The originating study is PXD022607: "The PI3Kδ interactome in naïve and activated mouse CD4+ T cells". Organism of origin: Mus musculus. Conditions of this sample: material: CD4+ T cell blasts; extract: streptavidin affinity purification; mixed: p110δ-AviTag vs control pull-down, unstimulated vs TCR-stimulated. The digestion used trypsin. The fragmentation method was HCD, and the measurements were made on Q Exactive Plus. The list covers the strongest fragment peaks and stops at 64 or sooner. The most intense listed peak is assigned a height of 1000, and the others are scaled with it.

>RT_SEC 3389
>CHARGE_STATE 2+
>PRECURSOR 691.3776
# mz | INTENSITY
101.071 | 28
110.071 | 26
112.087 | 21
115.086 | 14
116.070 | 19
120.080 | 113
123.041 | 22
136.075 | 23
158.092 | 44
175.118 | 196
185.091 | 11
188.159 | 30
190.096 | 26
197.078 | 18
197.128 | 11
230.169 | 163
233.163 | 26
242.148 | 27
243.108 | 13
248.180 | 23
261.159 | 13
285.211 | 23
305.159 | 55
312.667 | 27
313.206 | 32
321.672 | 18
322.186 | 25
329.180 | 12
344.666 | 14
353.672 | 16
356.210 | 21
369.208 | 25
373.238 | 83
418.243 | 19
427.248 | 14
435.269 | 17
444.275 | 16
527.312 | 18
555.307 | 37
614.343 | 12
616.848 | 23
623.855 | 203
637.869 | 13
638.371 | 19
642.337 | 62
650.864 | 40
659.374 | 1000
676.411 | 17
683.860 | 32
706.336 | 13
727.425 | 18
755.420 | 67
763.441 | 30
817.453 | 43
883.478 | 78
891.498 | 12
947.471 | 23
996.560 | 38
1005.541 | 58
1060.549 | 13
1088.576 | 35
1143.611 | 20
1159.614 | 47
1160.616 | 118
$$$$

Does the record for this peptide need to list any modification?
Yes, the peptide bears a TMT 6/10/11-plex tag on the N-terminus and oxidation on M1.

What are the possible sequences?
{"[TMT6plex]-M[Oxidation]NQSLQLFR": "99%"}

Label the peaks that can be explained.
101.071 = immonium Q | 112.087 = immonium R-NH3 | 120.080 = immonium F | 158.092 = y1-NH3 | 175.118 = y1 | 230.169 = cleaved tag | 305.159 = y2-NH3 | 322.186 = y2 | 418.243 = y3-NH3 | 427.248 = b2-CH4SO | 435.269 = y3 | 555.307 = b3-CH4SO | 642.337 = b4-CH4SO | 659.374 = parent-CH4SO++ | 676.411 = y5 | 706.336 = b4 | 755.420 = b5-CH4SO | 763.441 = y6 | 883.478 = b6-CH4SO | 891.498 = y7 | 947.471 = b6 | 996.560 = b7-CH4SO | 1005.541 = y8 | 1060.549 = b7

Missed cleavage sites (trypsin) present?
No missed sites.

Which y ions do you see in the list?
y1, y2, y3, y5, y6, y7 and y8.

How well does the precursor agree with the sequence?
theoretical_mz=691.3766; error=+1.4 ppm.

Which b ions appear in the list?
b4, b6 and b7.